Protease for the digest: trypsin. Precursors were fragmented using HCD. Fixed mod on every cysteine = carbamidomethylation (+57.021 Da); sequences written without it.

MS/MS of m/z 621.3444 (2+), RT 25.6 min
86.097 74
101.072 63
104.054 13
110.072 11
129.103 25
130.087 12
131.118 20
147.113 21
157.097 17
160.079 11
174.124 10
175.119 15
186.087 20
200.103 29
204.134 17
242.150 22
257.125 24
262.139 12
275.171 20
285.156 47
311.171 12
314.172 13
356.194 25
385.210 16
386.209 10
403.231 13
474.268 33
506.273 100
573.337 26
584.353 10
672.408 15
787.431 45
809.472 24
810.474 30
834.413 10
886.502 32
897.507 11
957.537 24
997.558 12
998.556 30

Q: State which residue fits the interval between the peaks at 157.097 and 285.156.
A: The gap equals 128.059 and corresponds to glutamine (Q), which has a residue mass of 128.059.

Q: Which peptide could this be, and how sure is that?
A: VGQAVDVVAQAGK
Chance of being right: 99%

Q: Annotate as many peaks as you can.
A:
101.072,immonium Q
129.103,a2
130.087,y1-NH3
147.113,y1
157.097,b2
186.087,int(GQ)
200.103,int(QA)
204.134,y2
257.125,int(GQA)
275.171,y3
285.156,b3
314.172,int(VDV)
356.194,b4
385.210,y8-H2O(2+)
403.231,y4
474.268,y5
573.337,y6
672.408,y7
787.431,y8
886.502,y9
957.537,y10

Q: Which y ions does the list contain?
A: y1, y2, y3, y4, y5, y6, y7, y8, y9 and y10.

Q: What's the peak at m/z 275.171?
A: The peak at m/z 275.171 is the ion y3, which here means the last 3 residues (AGK), charge 1+.

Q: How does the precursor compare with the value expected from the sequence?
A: Expected m/z 621.3461; deviation -2.7 ppm.